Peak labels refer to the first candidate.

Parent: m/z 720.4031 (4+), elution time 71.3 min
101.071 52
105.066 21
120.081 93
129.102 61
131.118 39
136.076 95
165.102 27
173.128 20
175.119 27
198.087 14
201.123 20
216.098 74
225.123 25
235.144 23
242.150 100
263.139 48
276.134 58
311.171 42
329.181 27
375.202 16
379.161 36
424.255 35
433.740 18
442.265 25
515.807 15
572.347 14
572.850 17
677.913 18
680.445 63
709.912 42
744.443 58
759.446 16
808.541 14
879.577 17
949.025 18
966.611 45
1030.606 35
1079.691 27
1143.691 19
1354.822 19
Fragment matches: 175.119 is y1; 744.443 is y6; 1030.606 is y9; 515.807 is y9^2; 1143.691 is y10; 572.347 is y10^2; 709.912 is y12^2; 759.446 is y13^2; 242.150 is b2; 329.181 is b3; 442.265 is b4; 680.445 is y6-CH4SO; 808.541 is y7-CH4SO; 879.577 is y8-CH4SO; 966.611 is y9-CH4SO; 1079.691 is y10-CH4SO; 1354.822 is y12-CH4SO; 677.913 is y12-CH4SO^2; 225.123 is b2-NH3; 311.171 is b3-H2O; 424.255 is b4-H2O; 173.128 is internal-SI-CO; 198.087 is internal-QS-H2O; 201.123 is internal-SI; 216.098 is internal-QS; 235.144 is internal-YV-CO; 263.139 is internal-YV; 276.134 is internal-FQ; 375.202 is internal-VFQ; 379.161 is internal-SQY; 101.071 is Imm-Q; 120.081 is Imm-F; 136.076 is Imm-Y; 572.850 is y10^2 13C
ID: LQSILQNSVSQYVFQLSAKPM(+15.99)LLVR (90%)
Elemental formula: C130H216N34O37S | Intensity explained: 87% | Order not fixed by the main ion series: L1-Q2, L5-Y12, F14-Q15, S17-K19, P20-V24

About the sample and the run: Sample organism: Synechococcus elongatus PCC 7942 = FACHB-805. Recorded for this sample: strain: PCC 7942; material: isolated thylakoid membranes; genotype: wild type; medium: BG11; treatment: growth light (40 µmol photons m-2 s-1); time: 14 days. Protease for the digest: trypsin. The mass spectrometer was Q Exactive.